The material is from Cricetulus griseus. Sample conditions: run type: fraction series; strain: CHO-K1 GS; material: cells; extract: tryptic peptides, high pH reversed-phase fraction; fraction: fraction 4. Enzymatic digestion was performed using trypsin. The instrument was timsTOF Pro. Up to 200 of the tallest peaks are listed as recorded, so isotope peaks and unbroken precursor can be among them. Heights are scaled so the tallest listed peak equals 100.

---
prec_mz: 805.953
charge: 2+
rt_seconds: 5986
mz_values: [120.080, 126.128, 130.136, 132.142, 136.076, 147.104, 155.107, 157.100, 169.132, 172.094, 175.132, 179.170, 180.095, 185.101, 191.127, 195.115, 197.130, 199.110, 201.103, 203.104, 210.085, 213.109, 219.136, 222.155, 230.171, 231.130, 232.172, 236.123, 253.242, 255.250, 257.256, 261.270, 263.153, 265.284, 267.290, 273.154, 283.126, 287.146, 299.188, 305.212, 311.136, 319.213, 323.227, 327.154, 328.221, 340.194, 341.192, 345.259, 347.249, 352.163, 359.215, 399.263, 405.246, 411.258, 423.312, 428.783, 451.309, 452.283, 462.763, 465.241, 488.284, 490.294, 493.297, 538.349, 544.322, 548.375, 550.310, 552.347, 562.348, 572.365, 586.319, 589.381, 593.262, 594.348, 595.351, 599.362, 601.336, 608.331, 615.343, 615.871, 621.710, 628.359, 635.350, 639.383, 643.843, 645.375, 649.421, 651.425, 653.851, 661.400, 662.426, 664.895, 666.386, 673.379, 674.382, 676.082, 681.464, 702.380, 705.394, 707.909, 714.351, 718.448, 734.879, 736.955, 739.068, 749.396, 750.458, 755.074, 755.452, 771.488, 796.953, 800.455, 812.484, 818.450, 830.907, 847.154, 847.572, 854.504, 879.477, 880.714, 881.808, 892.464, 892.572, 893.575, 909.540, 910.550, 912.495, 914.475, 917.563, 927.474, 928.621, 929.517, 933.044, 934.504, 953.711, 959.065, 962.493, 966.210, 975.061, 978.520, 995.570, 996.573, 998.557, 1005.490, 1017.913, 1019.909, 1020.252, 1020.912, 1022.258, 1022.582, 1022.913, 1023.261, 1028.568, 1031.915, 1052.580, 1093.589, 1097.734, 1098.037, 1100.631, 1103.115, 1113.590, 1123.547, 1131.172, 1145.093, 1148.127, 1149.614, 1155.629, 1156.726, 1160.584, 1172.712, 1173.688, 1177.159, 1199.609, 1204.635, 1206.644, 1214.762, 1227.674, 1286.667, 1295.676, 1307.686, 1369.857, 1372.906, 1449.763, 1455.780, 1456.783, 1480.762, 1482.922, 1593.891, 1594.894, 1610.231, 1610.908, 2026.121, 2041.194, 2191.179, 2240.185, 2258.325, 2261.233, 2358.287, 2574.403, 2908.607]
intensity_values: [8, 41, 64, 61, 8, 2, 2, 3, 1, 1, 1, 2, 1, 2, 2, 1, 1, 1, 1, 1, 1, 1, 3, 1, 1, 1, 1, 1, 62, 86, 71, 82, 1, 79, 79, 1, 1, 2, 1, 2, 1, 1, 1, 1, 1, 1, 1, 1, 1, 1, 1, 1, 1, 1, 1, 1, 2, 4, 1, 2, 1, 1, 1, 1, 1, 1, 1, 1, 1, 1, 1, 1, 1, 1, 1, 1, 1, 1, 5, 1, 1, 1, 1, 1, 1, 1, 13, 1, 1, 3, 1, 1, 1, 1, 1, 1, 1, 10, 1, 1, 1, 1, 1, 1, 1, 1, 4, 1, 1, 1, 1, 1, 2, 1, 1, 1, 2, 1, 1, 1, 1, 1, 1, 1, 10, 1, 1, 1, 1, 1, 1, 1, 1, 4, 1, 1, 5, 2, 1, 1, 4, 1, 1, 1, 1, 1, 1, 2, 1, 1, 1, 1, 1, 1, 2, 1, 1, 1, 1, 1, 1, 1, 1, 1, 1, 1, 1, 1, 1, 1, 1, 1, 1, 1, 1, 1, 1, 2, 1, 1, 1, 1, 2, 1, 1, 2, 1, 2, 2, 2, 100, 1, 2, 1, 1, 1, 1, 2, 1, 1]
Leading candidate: [+304.2071]-FYSPYPTK[+304.2071] (85%) or something unlisted (15%)
Bonds covered: 6 of 7; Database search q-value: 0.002; From protein: Dolichyl-diphosphooligosaccharide--protein glycosyltransferase subunit 1 (Rpn1, G3HID0); Residues: 164-171; Protein's organism: Cricetulus griseus; Specificity: one end was not made by the enzyme
Marked peaks: 1610.908 (prec), 130.136 (reporter ion), 132.142 (reporter ion), 126.128 (reporter ion), 649.421 (y3), 909.540 (y5), 702.380 (b3), 136.076 (Imm-Y), 120.080 (Imm-F), 962.493 (b5), 615.343 (b2), 452.283 (b1), 934.504 (a5), 812.484 (y4), 305.212 (whole tag), 910.550 (y5 13C), 1160.584 (b7), 796.953 (prec-H2O^2)